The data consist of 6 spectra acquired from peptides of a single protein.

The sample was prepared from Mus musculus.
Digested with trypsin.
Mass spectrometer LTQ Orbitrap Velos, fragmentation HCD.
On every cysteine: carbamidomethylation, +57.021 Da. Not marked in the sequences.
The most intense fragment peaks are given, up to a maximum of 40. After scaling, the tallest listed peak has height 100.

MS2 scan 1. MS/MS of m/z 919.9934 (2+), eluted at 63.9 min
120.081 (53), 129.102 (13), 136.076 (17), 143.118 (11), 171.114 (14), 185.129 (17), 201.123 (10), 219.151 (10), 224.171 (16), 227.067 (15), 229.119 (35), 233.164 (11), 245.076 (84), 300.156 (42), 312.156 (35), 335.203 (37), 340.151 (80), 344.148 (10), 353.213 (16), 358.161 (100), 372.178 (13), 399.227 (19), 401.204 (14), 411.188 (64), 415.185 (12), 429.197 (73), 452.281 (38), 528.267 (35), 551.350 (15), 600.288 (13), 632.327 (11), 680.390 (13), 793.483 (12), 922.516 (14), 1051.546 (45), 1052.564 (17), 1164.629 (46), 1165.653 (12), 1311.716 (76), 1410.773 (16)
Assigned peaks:
immonium F 120.081
int(AV-CO) 143.118
int(AV) 171.114
int(LA) 185.129
int(DL-CO) 201.123
y2 224.171
b2-H2O 227.067
int(DL) 229.119
b2 245.076
int(DLA) 300.156
y3-H2O 335.203
b3-H2O 340.151
y3 353.213
b3 358.161
int(IEE) 372.178
int(DLAV) 399.227
a4 401.204
b4-H2O 411.188
b4 429.197
y4 452.281
b5 528.267
y5 551.350
y6 680.390
y7 793.483
y8 922.516
y9 1051.546
y10 1164.629
y11 1311.716
y12 1410.773
First choice: EDLAVFIEELEVVEAK[Label:13C(6)]
Match confidence: 99%

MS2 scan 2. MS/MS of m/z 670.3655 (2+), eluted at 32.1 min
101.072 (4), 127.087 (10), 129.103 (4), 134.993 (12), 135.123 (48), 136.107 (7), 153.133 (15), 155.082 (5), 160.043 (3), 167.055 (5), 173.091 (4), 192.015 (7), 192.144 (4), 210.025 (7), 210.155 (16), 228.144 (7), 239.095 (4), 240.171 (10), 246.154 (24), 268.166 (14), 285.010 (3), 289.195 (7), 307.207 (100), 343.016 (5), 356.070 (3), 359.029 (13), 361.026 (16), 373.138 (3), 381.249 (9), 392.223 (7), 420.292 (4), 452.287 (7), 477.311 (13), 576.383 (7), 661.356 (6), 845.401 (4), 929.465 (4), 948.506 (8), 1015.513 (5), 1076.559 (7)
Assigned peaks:
immonium Q 101.072
int(PG-CO) 127.087
y1-H2O 135.123
y1-NH3 136.107
y1 153.133
int(PG) 155.082
y2-H2O 192.144
y2 210.155
b2-H2O 246.154
int(GLP) 268.166
y3-H2O 289.195
y3 307.207
int(QDE) 373.138
b3 392.223
y4 420.292
y5 477.311
y6 576.383
prec-H2O(2+) 661.356
b7-H2O 845.401
y9 948.506
b9-H2O 1015.513
y10 1076.559
First choice: EK[Label:13C(6)]QDEQVGLPGK[Label:13C(6)]
Match confidence: 99%

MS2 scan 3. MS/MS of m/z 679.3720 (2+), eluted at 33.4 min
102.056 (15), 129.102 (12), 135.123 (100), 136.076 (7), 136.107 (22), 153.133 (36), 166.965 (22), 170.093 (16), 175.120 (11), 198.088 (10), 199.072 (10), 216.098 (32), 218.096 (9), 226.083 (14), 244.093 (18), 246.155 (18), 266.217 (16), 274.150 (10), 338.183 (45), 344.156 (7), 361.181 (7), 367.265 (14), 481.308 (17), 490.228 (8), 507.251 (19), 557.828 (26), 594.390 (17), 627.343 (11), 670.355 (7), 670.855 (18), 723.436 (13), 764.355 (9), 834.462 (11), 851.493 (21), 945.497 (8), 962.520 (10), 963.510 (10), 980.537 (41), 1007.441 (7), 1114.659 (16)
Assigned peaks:
immonium E 102.056
y1-H2O 135.123
y1-NH3 136.107
y1 153.133
a2 216.098
b2-H2O 226.083
b2 244.093
y2 266.217
b3-NH3 361.181
y3 367.265
y4 481.308
b4-NH3 490.228
b4 507.251
y9(2+) 557.828
y5 594.390
prec-NH3(2+) 670.855
y6 723.436
b6 764.355
y7-NH3 834.462
y7 851.493
y8-H2O 962.520
y8-NH3 963.510
y8 980.537
y9 1114.659
First choice: NEK[Label:13C(6)]EQELNTLK[Label:13C(6)]
Match confidence: 99%

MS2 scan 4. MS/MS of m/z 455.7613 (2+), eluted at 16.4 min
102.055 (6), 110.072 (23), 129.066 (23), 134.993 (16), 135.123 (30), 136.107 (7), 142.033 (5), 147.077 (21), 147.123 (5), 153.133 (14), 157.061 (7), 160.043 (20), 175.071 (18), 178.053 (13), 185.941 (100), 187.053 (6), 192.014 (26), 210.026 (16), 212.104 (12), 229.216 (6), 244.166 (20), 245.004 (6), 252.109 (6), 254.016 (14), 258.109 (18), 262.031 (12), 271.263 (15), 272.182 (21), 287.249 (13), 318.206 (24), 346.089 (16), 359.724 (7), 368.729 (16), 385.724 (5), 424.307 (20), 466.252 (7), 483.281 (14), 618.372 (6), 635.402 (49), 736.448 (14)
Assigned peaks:
immonium H 110.072
y1-H2O 135.123
y1-NH3 136.107
a2 147.077
y1 153.133
b2-H2O 157.061
b2 175.071
b3-H2O 258.109
y2 287.249
y5(2+) 318.206
y6-H2O(2+) 359.724
y6(2+) 368.729
y3 424.307
int(PNHK[Label:13C(6)]) 483.281
y5-NH3 618.372
y5 635.402
y6 736.448
First choice: SSTPNHK[Label:13C(6)]K[Label:13C(6)]
Match confidence: 99%

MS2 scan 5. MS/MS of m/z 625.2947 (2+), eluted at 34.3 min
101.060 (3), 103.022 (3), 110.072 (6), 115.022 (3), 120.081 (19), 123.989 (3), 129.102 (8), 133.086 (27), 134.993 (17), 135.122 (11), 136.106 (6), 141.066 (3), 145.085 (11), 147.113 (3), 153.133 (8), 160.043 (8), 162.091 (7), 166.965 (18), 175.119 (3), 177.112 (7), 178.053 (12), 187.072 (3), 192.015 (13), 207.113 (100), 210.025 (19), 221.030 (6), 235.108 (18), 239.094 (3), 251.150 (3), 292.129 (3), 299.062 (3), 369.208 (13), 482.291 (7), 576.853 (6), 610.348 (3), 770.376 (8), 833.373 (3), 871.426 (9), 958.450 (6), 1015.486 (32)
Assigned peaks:
immonium F 120.081
y1-H2O 135.122
y1-NH3 136.106
y1 153.133
a2 207.113
b2 235.108
b3 292.129
y3 369.208
y4 482.291
y5 610.348
y6 770.376
y7 871.426
y8 958.450
y9 1015.486
First choice: SFGSTCQLSEK[Label:13C(6)]
Match confidence: 99%

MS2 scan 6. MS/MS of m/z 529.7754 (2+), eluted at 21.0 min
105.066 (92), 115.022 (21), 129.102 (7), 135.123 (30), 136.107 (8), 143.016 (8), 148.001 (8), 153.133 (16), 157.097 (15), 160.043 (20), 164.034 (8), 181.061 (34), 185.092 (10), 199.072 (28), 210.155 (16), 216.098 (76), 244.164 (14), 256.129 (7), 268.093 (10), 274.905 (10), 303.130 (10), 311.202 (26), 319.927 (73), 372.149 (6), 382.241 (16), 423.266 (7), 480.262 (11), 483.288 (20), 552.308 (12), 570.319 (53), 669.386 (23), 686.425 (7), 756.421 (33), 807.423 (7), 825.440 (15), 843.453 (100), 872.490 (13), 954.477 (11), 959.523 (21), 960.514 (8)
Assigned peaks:
y1-H2O 135.123
y1-NH3 136.107
y1 153.133
b2-NH3 199.072
b2 216.098
b3 303.130
y3 311.202
b4-H2O 372.149
y4 382.241
y5 483.288
y6-H2O 552.308
y6 570.319
y7 669.386
y8 756.421
y9-H2O 825.440
y9 843.453
y10-NH3 954.477
First choice: SQSSVSTAGTK[Label:13C(6)]
Match confidence: 99%

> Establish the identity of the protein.
DNA topoisomerase 2-alpha (Top2a, Q01320).